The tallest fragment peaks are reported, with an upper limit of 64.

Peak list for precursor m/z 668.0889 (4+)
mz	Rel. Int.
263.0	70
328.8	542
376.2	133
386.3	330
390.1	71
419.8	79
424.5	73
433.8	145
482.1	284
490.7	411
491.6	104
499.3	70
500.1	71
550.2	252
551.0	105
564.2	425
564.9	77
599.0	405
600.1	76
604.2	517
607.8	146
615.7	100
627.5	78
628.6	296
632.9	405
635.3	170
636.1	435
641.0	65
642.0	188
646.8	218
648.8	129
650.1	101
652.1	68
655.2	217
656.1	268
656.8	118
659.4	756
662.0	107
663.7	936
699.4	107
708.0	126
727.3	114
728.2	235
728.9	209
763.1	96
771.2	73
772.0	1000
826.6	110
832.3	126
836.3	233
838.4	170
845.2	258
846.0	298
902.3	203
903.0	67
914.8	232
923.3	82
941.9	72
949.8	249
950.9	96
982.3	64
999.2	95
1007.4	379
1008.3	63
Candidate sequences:
1. (tmt)-NLH(cam)QSNFSLSGAQIDDNNPRR (0.70)
Measured neutral mass: 2668.326 Da
Fragment annotation: 328.8 (y5 2+), 386.3 (y6 2+), 433.8 (b5 2+), 490.7 (b6 2+), 607.8 (b8 2+), 628.6 (y11 2+), 663.7 (p-H2O 4+), 708.0 (b10 2+), 727.3 (b11-H2O 2+), 763.1 (b12-H2O 2+ or y14-H2O 2+), 772.0 (y14 2+ or b12 2+), 836.3 (b13 2+), 902.3 (y16 2+), 1007.4 (b16 2+)

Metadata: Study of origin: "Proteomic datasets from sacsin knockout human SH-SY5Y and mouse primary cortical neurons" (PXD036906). The biological material was derived from Mus musculus. The enzyme used for digestion was trypsin. Fragmentation was carried out by CID. The fragment scans are low resolution (about ±0.5 m/z).